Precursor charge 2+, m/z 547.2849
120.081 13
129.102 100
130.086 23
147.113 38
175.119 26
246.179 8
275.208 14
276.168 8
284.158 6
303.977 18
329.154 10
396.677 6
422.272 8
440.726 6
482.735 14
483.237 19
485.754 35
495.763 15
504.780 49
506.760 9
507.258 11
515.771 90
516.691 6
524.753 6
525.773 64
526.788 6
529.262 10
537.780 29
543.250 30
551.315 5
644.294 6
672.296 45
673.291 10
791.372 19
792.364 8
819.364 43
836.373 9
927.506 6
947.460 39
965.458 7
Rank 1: RGDVDEFKK, 0.99
Modified residues: none | Calculated mass: 1092.5564 Da | Precursor error: -1.0 ppm | Explained intensity: 46% | Bonds covered: 6 of 8 | Protein: Protein FAM118B (FAM118B, Q9BPY3) | Organism: Homo sapiens | Stretches of unproven order: R1-G2, V4-D5
Matched peaks: {"147.113": "y1", "275.208": "y2", "422.272": "y3", "551.315": "y4", "276.168": "y4²⁺", "440.726": "y7²⁺", "329.154": "b3", "543.250": "b5", "672.296": "b6", "819.364": "b7", "947.460": "b8", "129.102": "y1-H2O", "130.086": "y1-NH3", "791.372": "a7", "120.081": "Imm-F"}

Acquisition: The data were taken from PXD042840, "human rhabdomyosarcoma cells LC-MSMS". Sample from Homo sapiens. The peptides come from proteins digested with trypsin. Spectra were recorded on Q Exactive HF using HCD fragmentation.